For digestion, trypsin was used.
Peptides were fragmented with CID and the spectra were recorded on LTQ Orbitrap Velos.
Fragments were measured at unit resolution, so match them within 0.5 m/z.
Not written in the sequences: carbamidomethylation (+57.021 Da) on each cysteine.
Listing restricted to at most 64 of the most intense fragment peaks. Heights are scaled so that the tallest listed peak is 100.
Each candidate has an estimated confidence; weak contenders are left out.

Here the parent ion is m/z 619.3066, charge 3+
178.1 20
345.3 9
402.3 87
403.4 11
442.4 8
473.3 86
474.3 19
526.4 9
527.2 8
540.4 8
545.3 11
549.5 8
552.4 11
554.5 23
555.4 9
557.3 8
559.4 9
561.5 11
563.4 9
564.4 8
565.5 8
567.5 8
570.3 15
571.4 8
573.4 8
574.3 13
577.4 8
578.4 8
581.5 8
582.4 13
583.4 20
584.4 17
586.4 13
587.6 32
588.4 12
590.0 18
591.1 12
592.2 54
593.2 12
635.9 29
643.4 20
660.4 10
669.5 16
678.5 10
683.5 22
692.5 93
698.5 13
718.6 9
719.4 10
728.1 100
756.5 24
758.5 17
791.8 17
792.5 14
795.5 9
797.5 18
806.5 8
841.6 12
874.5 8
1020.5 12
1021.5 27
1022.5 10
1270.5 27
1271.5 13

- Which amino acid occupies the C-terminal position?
  Arginine (R).

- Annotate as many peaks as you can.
  728.1 b15²⁺
692.5 b14²⁺
402.3 y4
473.3 y5
635.9 b13²⁺
1270.5 b13
756.5 b16²⁺
683.5 b14-H2O²⁺
643.4 y7
474.3 y5 iso1
797.5 b8
758.5 y8
570.3 b6
586.4 y6
1271.5 b13 iso1
841.6 b18²⁺
403.4 y4 iso1
345.3 y3
442.4 b5

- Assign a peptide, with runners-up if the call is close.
  EAGALQQVDDADGLAGAVR (prob. 0.99)

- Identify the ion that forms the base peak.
  m/z 728.1: b15²⁺, the first 15 residues (EAGALQQVDDADGLA), charge 2+.

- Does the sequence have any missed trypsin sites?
  No missed cleavages.